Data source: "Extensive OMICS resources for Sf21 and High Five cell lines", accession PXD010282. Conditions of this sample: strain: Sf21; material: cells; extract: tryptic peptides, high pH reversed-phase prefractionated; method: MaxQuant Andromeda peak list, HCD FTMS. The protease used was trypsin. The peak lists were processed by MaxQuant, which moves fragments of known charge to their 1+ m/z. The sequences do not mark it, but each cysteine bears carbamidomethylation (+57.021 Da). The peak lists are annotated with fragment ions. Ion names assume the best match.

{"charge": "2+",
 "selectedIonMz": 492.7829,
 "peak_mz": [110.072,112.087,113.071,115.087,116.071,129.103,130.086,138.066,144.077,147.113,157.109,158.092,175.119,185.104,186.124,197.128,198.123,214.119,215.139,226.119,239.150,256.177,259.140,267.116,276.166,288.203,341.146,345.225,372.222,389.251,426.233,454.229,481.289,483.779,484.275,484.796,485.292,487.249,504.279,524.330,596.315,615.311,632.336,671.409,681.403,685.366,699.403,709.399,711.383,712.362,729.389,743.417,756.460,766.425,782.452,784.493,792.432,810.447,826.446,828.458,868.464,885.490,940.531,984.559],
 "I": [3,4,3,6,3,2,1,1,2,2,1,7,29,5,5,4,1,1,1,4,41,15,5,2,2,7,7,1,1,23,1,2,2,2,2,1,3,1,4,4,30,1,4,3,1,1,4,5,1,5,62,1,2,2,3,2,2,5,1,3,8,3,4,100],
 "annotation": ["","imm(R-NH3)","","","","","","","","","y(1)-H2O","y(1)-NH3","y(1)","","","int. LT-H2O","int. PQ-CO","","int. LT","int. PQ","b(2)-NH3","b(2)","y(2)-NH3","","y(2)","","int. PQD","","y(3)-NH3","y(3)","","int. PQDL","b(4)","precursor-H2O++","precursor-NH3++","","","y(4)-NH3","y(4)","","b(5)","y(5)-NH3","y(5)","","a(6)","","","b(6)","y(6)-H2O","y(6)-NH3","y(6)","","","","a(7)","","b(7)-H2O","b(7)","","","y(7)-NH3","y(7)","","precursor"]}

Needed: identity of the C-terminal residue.
R = arginine.

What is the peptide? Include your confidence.
1) VRPQDLTR [very high]